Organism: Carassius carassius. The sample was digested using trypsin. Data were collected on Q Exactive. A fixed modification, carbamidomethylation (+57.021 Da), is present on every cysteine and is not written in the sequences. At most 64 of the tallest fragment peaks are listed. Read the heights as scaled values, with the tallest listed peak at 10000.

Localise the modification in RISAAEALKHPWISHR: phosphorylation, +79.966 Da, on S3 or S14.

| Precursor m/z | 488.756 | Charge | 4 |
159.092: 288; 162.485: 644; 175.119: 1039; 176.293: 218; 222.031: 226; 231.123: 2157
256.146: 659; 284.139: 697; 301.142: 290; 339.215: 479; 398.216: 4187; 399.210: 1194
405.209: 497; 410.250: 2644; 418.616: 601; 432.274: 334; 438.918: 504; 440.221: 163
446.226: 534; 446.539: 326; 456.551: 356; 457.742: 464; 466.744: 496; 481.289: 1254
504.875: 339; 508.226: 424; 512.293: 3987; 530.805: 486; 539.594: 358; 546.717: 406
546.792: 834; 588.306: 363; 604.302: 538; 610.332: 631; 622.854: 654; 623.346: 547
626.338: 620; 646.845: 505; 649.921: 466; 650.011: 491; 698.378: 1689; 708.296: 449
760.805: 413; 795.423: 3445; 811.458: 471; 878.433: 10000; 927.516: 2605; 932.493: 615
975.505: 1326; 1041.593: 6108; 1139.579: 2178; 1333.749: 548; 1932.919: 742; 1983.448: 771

It sits on S3: RIS(+79.97)AAEALKHPWISHR. For y3 at 399.210, y4 at 512.293 and y5 at 698.378, S3 gives a match and placement on S14 gives none.

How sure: firm
Fragment annotation: y1 175.119 | y3 399.210 | y4 512.293 | y5 698.378 | y6 795.423 | y6++ 398.216 | y7 932.493 | y7++ 466.744 | y10++ 622.854 | b4 508.226 | b6 708.296 | y7-H2O++ 457.742 | b3-H3PO4 339.215 | b4-H3PO4 410.250 | b5-H3PO4 481.289 | b6-H3PO4 610.332 | b10-H2O 1139.579 | internal PW-CO 256.146 | internal PW 284.139 | imm W 159.092